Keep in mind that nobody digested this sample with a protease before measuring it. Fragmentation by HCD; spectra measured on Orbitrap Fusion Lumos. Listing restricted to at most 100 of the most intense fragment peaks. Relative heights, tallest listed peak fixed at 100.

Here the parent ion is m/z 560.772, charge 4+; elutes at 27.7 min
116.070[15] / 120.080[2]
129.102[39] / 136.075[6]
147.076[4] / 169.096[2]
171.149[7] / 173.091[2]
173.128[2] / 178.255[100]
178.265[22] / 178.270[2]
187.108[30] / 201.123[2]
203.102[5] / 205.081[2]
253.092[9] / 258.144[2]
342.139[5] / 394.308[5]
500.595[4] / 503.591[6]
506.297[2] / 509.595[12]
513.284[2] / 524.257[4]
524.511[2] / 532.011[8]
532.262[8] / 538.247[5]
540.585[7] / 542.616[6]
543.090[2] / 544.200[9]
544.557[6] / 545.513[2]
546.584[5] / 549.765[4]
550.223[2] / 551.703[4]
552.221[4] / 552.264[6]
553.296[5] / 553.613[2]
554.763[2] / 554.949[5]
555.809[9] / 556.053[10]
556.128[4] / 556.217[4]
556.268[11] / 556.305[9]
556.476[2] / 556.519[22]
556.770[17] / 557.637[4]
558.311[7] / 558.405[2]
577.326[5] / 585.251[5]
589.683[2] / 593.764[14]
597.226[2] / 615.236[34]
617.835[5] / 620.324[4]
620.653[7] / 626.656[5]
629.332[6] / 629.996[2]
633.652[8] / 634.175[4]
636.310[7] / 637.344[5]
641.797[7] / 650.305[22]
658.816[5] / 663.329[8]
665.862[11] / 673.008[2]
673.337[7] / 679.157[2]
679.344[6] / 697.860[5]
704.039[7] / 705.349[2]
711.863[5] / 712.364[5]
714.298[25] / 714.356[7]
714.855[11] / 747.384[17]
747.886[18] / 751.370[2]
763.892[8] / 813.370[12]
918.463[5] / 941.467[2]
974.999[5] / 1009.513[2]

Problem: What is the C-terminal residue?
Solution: Glutamate, written E.

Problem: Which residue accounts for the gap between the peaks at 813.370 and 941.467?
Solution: Between the peaks lies a gap of 128.097, matching lysine (K), for which the residue mass is 128.095.

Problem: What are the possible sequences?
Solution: DHEKRDNYQIKVVASDHGE
Confidence: 99%

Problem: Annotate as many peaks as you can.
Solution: 136.075: immonium Y | 205.081: y_2 | 253.092: b_2 | 258.144: internal-VAS | 342.139: y_3 | 509.595: b_12+++ | 532.011: y_18++++ | 532.262: y_18++++ 13C | 542.616: b_13+++ | 544.200: y_5 | 556.268: parent-H2O++++ | 556.519: parent-NH3++++ | 556.770: parent-NH3++++ 13C | 585.251: b_9-NH3++ | 593.764: b_9++ | 597.226: y_6-H2O | 615.236: y_6 | 620.324: y_16+++ | 620.653: y_16+++ 13C | 633.652: b_16+++ | 641.797: b_10-NH3++ | 650.305: b_10++ | 663.329: y_17+++ | 673.337: y_12++ | 679.344: b_17+++ | 705.349: b_11-H2O++ | 714.298: y_7 | 714.356: b_11++ | 714.855: b_11++ 13C | 763.892: b_12++ | 813.370: y_8 | 941.467: y_9